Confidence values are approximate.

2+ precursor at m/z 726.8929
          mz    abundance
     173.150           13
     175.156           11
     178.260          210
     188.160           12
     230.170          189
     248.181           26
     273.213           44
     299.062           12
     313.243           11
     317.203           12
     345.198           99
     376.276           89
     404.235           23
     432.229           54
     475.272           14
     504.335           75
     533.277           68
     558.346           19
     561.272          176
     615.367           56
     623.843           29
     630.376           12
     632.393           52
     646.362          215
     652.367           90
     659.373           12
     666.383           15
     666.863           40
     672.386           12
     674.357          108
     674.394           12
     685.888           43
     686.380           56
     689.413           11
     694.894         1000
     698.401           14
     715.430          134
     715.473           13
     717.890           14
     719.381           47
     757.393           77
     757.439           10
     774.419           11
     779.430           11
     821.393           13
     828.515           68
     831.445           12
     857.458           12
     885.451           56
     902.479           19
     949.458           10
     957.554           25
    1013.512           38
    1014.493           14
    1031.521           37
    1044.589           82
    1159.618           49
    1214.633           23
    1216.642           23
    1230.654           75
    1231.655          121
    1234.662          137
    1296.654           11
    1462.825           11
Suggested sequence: (tmt)-DSEIM(ox)QQK(tmt) (high, 99%)
PTMs: a TMT 6/10/11-plex tag on the N-terminus, oxidation on M5 and a TMT 6/10/11-plex tag on K8
Monoisotopic mass: 1451.7696 Da
Bond coverage: 7 of 7
Taxon: Cricetulus griseus
Measured neutral mass: 1451.771 Da
Stretches of unproven order: none
Fragment matches: intact tag 230.17, a1 317.20, b1 345.20, y1 376.28, a2 404.24, b2 432.23, y2 504.34, a3 533.28, b3 561.27, y3-NH3 615.37, y3 632.39, a4 646.36, b4 674.36, p-CH4SO(2+) 694.89, y4-CH4SO 715.43, p-H2O(2+) 717.89, b5-CH4SO 757.39, y4 779.43, b5 821.39, y5-CH4SO 828.52, b6-CH4SO 885.45, b6 949.46, y6-CH4SO 957.55, b7-CH4SO 1013.51, y7-CH4SO 1044.59

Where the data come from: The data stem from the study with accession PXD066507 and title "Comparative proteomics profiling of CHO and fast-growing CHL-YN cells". The origin of the sample is Cricetulus griseus. Recorded for this sample: tmt channels: CHO-K1-IgG cells, CHL-YN-IgG cells, lung tissue (triplicates); fraction: 23. Protease used: trypsin. Fragmentation by HCD; spectra measured on Orbitrap Fusion Lumos.